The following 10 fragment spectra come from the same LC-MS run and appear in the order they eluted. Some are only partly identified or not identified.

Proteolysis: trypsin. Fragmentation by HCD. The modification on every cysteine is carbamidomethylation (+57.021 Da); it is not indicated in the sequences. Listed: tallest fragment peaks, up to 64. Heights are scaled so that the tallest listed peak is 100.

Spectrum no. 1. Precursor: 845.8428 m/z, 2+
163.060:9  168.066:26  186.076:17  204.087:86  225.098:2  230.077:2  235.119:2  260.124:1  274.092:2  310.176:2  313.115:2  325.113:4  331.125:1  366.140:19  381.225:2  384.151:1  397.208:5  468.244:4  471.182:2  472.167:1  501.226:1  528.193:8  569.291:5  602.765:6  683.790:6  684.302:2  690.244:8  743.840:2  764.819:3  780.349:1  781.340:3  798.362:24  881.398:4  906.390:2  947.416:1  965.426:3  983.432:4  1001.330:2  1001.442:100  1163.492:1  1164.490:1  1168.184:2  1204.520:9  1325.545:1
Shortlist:
1. N[Glycan:HexNAc2Hex3]DTASYK (strong)
Assigned peaks: {"310.176": "y2", "397.208": "y3", "468.244": "y4", "569.291": "y5", "230.077": "b2", "331.125": "b3", "313.115": "b3-H2O", "384.151": "b4-H2O", "471.182": "b5-H2O", "472.167": "b5-NH3", "168.066": "HexNAc-2H2O oxonium", "186.076": "HexNAc-H2O oxonium", "204.087": "HexNAc oxonium", "366.140": "HexHexNAc oxonium", "501.226": "Y1++", "528.193": "Hex2HexNAc oxonium", "602.765": "Y2++", "683.790": "Y3++", "764.819": "Y4++", "798.362": "Y0", "1001.442": "Y1", "1204.520": "Y2", "260.124": "TAS internal"}

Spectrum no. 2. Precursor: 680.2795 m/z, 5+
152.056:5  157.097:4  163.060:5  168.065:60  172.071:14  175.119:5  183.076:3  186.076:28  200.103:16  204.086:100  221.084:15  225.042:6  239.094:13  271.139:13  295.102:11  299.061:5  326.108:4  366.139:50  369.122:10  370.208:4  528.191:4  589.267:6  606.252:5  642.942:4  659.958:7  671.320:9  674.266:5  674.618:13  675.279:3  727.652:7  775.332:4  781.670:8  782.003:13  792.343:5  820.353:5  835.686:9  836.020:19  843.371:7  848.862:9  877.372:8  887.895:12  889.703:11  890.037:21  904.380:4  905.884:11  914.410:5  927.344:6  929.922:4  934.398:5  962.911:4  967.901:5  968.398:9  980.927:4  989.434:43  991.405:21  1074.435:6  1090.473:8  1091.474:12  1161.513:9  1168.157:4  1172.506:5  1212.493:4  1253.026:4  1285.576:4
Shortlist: not identified

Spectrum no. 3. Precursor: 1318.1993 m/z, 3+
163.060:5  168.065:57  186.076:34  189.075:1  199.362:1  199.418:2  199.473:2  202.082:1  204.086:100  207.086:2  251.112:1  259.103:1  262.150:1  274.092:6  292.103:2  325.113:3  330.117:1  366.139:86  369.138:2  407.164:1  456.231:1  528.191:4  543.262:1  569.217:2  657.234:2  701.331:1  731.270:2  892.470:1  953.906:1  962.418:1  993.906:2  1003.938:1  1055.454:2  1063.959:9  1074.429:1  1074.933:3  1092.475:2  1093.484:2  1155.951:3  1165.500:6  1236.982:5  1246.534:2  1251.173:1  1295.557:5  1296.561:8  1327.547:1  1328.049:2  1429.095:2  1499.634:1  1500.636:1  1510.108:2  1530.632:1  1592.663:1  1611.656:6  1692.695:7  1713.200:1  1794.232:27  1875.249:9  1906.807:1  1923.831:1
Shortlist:
1. NSGLYTCQANNSASGHSR, glycosylated (about 2029 Da of glycan, composition uncertain) (strong)
Assigned peaks: {"262.150": "y2", "456.231": "y4", "543.262": "y5", "701.331": "y7", "202.082": "b2", "259.103": "b3", "168.065": "HexNAc-2H2O oxonium", "186.076": "HexNAc-H2O oxonium", "204.086": "HexNAc oxonium", "366.139": "HexHexNAc oxonium", "528.191": "Hex2HexNAc oxonium", "962.418": "Y0++", "1063.959": "Y1++", "1165.500": "Y2++", "1246.534": "Y3++", "1327.547": "Y4++", "1923.831": "Y0", "1328.049": "Y4++ isotope"}

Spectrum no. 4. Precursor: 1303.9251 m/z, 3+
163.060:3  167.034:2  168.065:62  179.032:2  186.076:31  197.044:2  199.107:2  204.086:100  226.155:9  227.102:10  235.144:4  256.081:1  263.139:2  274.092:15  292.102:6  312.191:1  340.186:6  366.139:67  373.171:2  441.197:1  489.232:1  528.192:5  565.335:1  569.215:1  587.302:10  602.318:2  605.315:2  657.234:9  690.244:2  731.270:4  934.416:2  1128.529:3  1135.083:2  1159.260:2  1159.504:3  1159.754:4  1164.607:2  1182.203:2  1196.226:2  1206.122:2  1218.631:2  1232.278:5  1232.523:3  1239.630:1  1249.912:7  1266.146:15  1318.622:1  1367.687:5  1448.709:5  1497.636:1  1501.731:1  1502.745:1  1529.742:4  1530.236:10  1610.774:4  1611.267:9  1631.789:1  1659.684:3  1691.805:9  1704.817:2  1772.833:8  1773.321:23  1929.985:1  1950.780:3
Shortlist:
1. VYPELPKPSISSNNSKPVEDK, glycosylated (about 1582 Da of glycan, composition uncertain) (strong)
Assigned peaks: {"587.302": "y5", "1501.731": "y14", "263.139": "b2", "489.232": "b4", "602.318": "b5", "373.171": "y3-H2O", "235.144": "a2", "168.065": "HexNAc-2H2O oxonium", "186.076": "HexNAc-H2O oxonium", "204.086": "HexNAc oxonium", "366.139": "HexHexNAc oxonium", "528.192": "Hex2HexNAc oxonium", "1164.607": "Y0++", "1266.146": "Y1++", "1367.687": "Y2++", "1448.709": "Y3++", "1529.742": "Y4++", "1610.774": "Y5++", "199.107": "PE-CO internal", "226.155": "PK internal", "227.102": "PE internal", "340.186": "PEL internal", "441.197": "PVED internal", "565.335": "PELPK internal", "1502.745": "y14 isotope", "1530.236": "Y4++ isotope", "1611.267": "Y5++ isotope"}

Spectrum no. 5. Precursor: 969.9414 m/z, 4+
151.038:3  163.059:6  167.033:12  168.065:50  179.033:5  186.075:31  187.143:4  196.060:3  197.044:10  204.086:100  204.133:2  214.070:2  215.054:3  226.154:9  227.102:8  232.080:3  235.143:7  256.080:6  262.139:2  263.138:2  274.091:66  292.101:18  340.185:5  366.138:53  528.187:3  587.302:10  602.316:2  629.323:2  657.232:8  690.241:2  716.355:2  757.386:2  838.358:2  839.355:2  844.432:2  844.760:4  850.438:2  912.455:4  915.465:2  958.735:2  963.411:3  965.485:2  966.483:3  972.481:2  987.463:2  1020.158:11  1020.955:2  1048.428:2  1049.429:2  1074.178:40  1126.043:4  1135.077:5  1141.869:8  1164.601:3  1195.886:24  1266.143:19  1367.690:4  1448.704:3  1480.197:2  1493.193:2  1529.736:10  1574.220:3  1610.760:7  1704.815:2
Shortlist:
1. VYPELPKPSISSN[Glycan:HexNAc3Hex4NeuAc1]NSKPVEDK (strong)
Assigned peaks: {"262.139": "y2", "587.302": "y5", "263.138": "b2", "602.316": "b5", "235.143": "a2", "168.065": "HexNAc-2H2O oxonium", "186.075": "HexNAc-H2O oxonium", "204.086": "HexNAc oxonium", "274.091": "NeuAc-H2O oxonium", "292.101": "NeuAc oxonium", "366.138": "HexHexNAc oxonium", "528.187": "Hex2HexNAc oxonium", "657.232": "HexHexNAcNeuAc oxonium", "844.432": "Y1+++", "1020.158": "Y4+++", "1074.178": "Y5+++", "1164.601": "Y0++", "1266.143": "Y1++", "1367.690": "Y2++", "1448.704": "Y3++", "1529.736": "Y4++", "1610.760": "Y5++", "226.154": "PK internal", "227.102": "PE internal", "340.185": "PEL internal", "844.760": "Y1+++ isotope"}

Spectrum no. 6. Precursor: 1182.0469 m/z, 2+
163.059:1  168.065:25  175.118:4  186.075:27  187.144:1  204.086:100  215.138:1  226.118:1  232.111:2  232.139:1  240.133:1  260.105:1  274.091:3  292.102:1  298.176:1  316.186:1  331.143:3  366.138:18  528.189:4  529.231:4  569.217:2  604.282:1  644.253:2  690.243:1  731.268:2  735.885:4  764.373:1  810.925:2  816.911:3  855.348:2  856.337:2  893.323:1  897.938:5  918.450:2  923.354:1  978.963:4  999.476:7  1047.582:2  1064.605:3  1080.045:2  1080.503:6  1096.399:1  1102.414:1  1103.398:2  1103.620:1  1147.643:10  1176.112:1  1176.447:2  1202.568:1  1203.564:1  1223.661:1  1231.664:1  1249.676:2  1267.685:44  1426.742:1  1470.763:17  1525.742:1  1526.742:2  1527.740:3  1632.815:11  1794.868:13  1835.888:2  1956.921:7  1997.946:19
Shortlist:
1. TLTLFNVTR plus an N-glycan near 1298 Da; its composition is open (strong)
Assigned peaks: {"175.118": "y1", "215.138": "b2", "316.186": "b3", "298.176": "b3-H2O", "187.144": "a2", "168.065": "HexNAc-2H2O oxonium", "186.075": "HexNAc-H2O oxonium", "204.086": "HexNAc oxonium", "366.138": "HexHexNAc oxonium", "528.189": "Hex2HexNAc oxonium", "735.885": "Y2++", "816.911": "Y3++", "897.938": "Y4++", "978.963": "Y5++", "1064.605": "Y0", "1267.685": "Y1", "1470.763": "Y2", "1632.815": "Y3", "1794.868": "Y4", "1956.921": "Y5"}

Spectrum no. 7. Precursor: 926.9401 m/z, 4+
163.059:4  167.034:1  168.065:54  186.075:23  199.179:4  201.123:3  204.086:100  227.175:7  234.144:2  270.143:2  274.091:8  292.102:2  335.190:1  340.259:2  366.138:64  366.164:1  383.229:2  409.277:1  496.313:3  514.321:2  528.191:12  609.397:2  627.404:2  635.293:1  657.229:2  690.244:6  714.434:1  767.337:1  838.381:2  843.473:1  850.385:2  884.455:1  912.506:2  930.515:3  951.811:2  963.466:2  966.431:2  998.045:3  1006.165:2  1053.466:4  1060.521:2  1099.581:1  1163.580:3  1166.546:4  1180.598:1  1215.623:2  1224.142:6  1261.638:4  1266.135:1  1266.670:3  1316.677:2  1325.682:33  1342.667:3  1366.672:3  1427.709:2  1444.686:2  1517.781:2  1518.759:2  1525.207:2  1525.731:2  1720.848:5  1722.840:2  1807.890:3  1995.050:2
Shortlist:
1. LLISSLSESPASVSILSQADNTSK, glycosylated (about 1257 Da of glycan, composition uncertain) (strong)
Assigned peaks: {"234.144": "y2", "335.190": "y3", "635.293": "y6", "850.385": "y8", "963.466": "y9", "1163.580": "y11", "1517.781": "y15", "227.175": "b2", "340.259": "b3", "514.321": "b5", "627.404": "b6", "714.434": "b7", "843.473": "b8", "930.515": "b9", "409.277": "b4-H2O", "496.313": "b5-H2O", "609.397": "b6-H2O", "912.506": "b9-H2O", "1266.670": "b13-H2O", "199.179": "a2", "168.065": "HexNAc-2H2O oxonium", "186.075": "HexNAc-H2O oxonium", "204.086": "HexNAc oxonium", "366.138": "HexHexNAc oxonium", "528.191": "Hex2HexNAc oxonium", "951.811": "Y2+++", "1224.142": "Y0++", "1325.682": "Y1++", "201.123": "IS internal"}

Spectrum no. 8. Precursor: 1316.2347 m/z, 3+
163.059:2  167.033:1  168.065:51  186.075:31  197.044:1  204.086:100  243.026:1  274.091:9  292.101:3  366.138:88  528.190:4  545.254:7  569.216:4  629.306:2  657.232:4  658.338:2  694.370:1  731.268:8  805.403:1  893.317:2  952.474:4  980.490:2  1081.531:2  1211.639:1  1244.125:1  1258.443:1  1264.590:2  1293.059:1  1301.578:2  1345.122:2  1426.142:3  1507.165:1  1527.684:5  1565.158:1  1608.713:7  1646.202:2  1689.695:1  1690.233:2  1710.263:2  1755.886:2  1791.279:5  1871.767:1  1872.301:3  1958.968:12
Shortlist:
1. YLGNATAIFFLPDEGK carrying about 2191 Da of N-glycan of unsettled composition (strong)
Assigned peaks: {"545.254": "y5", "658.338": "y6", "805.403": "y7", "952.474": "y8", "1211.639": "b11", "1081.531": "b10-NH3", "168.065": "HexNAc-2H2O oxonium", "186.075": "HexNAc-H2O oxonium", "204.086": "HexNAc oxonium", "366.138": "HexHexNAc oxonium", "528.190": "Hex2HexNAc oxonium", "1755.886": "Y0", "1958.968": "Y1"}

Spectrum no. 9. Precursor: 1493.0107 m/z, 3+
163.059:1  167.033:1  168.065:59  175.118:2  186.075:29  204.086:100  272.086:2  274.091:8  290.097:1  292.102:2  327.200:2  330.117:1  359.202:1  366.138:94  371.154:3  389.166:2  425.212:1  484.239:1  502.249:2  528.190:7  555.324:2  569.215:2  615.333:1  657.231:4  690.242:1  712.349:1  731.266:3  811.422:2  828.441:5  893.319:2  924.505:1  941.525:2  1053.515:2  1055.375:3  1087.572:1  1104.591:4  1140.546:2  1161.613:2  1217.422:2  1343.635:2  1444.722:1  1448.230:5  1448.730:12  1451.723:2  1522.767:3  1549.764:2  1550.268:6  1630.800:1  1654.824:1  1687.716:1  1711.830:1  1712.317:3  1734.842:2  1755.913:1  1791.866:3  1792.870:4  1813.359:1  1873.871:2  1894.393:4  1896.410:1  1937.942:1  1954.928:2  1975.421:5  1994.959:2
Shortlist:
1. SDSVILNVLYGPDAPTISPLNTSYR carrying about 1785 Da of N-glycan of unsettled composition (strong)
Assigned peaks: {"175.118": "y1", "425.212": "y3", "290.097": "b3", "389.166": "b4", "502.249": "b5", "615.333": "b6", "828.441": "b8", "941.525": "b9", "1104.591": "b10", "1161.613": "b11", "1444.722": "b14", "1755.913": "b17", "1734.842": "y16-NH3", "272.086": "b3-H2O", "371.154": "b4-H2O", "484.239": "b5-H2O", "712.349": "b7-NH3", "811.422": "b8-NH3", "924.505": "b9-NH3", "1087.572": "b10-NH3", "168.065": "HexNAc-2H2O oxonium", "186.075": "HexNAc-H2O oxonium", "204.086": "HexNAc oxonium", "366.138": "HexHexNAc oxonium", "528.190": "Hex2HexNAc oxonium", "1448.230": "Y1++", "1549.764": "Y2++", "1630.800": "Y3++", "1711.830": "Y4++", "327.200": "LNV internal", "1448.730": "Y1++ isotope", "1550.268": "Y2++ isotope"}

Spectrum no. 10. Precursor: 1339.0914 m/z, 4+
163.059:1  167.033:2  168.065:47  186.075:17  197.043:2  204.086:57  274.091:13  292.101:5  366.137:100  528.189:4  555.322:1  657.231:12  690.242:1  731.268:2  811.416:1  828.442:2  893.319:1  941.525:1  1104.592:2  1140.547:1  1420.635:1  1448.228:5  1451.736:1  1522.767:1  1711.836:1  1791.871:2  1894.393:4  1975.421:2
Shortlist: none found